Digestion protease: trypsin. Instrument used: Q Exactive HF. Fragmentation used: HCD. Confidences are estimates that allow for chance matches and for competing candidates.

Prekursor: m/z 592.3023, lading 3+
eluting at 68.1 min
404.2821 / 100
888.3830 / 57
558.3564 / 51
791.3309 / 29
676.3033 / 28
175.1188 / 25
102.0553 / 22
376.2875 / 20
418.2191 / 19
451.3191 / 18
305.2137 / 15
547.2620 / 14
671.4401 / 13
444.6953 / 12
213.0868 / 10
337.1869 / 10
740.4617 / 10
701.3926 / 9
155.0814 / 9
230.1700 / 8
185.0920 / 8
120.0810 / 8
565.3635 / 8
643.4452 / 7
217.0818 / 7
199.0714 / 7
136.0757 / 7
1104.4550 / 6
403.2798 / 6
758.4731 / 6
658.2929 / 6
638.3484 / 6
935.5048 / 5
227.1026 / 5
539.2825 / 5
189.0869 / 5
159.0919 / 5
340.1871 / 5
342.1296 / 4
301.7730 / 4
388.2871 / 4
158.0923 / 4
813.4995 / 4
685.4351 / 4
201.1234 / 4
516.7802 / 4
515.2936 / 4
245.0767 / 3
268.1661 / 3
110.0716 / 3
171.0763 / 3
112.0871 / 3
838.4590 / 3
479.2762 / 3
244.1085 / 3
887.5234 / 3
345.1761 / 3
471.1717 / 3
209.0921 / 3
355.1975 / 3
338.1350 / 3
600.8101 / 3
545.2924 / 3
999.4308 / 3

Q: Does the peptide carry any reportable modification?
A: Yes, it bears a TMTpro tag on the N-terminus.

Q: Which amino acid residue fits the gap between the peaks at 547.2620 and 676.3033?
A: Subtraction gives 129.0413, which matches the residue mass of glutamate (E) (129.0426).

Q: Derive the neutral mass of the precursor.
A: Mass (neutral) 1773.885 Da, computed as (m/z − 1.00728) × 3.

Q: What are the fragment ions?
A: 175.1188 y1 +R, 418.2191 y3 +GW, 547.2620 y4 +E, 676.3033 y5 +E, 791.3309 y6 +D, 888.3830 y7 +P, 444.6953 y7 2+, 1104.4550 y9 +SE, 404.2821 b1 +(+304.21)-V, 558.3564 b3 +PG, 671.4401 b4 +L, 758.4731 b5 +S, 158.0923 y1-NH3, 658.2929 y5-H2O, 740.4617 b5-H2O, 376.2875 a1, 643.4452 a4, 155.0814 internal-PG, 185.0920 internal-PD-CO, 189.0869 internal-SE-CO, 199.0714 internal-SE-H2O, 201.1234 internal-LS, 209.0921 internal-EP-H2O, 213.0868 internal-PD, 217.0818 internal-SE, 227.1026 internal-EP, 244.1085 internal-GW, 245.0767 internal-DE, 268.1661 internal-PGL, 342.1296 internal-EPD, 355.1975 internal-PGLS, 471.1717 internal-EPDE, 102.0553 immonium E, 112.0871 immonium R-NH3, 159.0919 immonium W, 305.2137 tag ion

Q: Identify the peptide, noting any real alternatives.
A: {"(+304.21)-VPGLSEPDEEGWR": 0.99}

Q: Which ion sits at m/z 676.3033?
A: Peak at m/z 676.3033, assigned y5: the last 5 residues (EEGWR), charge 1+.

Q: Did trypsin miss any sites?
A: None.